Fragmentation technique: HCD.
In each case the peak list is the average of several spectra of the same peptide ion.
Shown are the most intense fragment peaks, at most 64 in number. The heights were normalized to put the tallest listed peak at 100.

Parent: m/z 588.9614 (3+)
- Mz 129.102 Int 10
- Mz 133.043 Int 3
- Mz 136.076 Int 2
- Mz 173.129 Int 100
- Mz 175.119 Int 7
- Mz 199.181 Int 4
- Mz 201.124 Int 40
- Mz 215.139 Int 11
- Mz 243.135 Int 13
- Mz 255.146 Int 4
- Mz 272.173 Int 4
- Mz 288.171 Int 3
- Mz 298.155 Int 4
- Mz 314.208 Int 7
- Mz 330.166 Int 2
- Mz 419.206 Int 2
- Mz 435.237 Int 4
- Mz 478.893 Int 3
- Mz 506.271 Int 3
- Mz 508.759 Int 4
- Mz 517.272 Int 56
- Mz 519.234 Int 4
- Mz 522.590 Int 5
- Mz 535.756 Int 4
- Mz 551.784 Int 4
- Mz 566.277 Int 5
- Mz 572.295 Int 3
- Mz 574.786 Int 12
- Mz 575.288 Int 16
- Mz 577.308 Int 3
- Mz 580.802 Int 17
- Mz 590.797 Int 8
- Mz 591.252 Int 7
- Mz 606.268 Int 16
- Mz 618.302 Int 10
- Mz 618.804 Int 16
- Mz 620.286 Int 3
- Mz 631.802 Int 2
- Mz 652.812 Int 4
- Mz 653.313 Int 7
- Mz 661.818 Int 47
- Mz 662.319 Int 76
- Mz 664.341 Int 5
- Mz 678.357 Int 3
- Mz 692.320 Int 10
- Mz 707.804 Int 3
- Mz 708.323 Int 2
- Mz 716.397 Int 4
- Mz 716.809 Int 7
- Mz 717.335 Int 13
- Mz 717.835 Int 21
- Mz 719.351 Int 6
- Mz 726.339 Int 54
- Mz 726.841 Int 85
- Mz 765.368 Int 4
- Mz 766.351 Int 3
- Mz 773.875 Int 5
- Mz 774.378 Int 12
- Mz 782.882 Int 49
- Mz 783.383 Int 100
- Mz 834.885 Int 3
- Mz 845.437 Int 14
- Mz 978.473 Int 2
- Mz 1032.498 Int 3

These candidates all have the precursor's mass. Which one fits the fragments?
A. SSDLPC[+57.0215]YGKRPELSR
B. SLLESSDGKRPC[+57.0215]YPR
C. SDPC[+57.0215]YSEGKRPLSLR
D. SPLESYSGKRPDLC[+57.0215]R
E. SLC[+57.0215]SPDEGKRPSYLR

Selected: B, SLLESSDGKRPC[+57.0215]YPR. Count the b and y ions that match: 1 for A, 12 for B, 1 for C, 1 for D and 3 for E.

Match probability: 99%
Ion assignments:
mz,ion
173.129,a2
726.841,y12++ isotope
517.272,y8++
726.339,y12++
782.882,y13++
661.818,y11++
201.124,b2
717.835,y12-H2O++ isotope
575.288,y9++ isotope
243.135,internal LE
717.335,y12-H2O++
574.786,y9++
215.139,internal LE-CO
618.302,y10++
692.320,y5
175.119,y1
314.208,b3
773.875,y13-H2O++
566.277,y9-NH3++
255.146,y2-NH3
272.173,y2
508.759,y8-NH3++
435.237,y3
652.812,y11-H2O++
133.043,imm C(cam)
330.166,internal LES
136.076,imm Y